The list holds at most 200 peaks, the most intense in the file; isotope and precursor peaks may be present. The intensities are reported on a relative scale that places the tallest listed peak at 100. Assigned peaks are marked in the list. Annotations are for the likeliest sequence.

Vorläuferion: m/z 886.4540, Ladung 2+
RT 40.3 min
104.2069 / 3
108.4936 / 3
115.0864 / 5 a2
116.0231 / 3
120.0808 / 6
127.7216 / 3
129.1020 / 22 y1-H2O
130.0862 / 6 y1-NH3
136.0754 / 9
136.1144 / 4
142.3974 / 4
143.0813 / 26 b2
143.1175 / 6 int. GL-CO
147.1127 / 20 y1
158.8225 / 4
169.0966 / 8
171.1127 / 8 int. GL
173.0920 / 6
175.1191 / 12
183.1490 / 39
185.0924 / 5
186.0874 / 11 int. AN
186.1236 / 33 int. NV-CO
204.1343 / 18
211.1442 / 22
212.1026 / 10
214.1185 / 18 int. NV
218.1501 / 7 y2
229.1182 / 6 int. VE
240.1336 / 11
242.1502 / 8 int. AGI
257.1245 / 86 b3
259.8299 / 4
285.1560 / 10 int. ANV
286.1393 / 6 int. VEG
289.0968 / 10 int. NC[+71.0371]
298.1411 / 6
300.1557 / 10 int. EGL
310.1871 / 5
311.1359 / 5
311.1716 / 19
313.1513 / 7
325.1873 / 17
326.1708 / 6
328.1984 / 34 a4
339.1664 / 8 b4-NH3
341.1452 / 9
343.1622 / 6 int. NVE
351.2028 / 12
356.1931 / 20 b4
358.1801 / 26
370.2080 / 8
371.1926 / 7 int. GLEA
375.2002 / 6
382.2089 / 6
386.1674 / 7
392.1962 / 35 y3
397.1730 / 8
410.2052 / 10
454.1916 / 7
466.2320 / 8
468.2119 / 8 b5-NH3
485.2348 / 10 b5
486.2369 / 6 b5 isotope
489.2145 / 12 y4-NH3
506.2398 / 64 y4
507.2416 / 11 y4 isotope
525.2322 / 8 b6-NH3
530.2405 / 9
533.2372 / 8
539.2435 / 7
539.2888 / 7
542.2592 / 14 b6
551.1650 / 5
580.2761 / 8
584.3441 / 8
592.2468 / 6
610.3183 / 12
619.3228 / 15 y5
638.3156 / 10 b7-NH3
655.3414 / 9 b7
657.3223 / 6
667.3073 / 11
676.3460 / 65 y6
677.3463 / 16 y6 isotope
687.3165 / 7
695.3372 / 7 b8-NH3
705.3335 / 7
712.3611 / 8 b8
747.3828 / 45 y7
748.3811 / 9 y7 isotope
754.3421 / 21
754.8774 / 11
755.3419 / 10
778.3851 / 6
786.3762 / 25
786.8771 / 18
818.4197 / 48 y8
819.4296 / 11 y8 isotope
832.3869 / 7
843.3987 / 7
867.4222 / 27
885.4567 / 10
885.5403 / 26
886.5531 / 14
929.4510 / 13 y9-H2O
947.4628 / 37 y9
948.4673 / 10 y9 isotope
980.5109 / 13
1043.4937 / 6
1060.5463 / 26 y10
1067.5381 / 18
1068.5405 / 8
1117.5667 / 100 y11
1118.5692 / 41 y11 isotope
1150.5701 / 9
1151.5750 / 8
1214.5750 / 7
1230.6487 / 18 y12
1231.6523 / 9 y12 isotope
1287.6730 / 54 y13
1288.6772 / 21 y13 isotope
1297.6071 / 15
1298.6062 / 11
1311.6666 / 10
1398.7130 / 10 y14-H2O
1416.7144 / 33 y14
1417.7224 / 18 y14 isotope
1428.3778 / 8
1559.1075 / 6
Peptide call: AANVEGLGLEAAGINC[+71.0371]AK (confidence 0.90)
PTMs: propionamide on C16 | Formula: C74H126N22O26S | Monoisotopic mass: 1770.8934 Da | Precursor mass error: +0.0 ppm | Intensity explained: 61% | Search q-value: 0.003 | Precursor neutral mass: 1770.893 Da

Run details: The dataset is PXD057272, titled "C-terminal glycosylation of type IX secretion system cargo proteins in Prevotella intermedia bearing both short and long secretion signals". Species: Prevotella intermedia ATCC 25611 = DSM 20706. The sample: strain: ATCC 25611; medium: brain-heart infusion and tryptic soy broth with hemin, vitamin K and cysteine; time: 24 h growth. Peptides were produced with trypsin as the protease. Instrument | Orbitrap Fusion Lumos.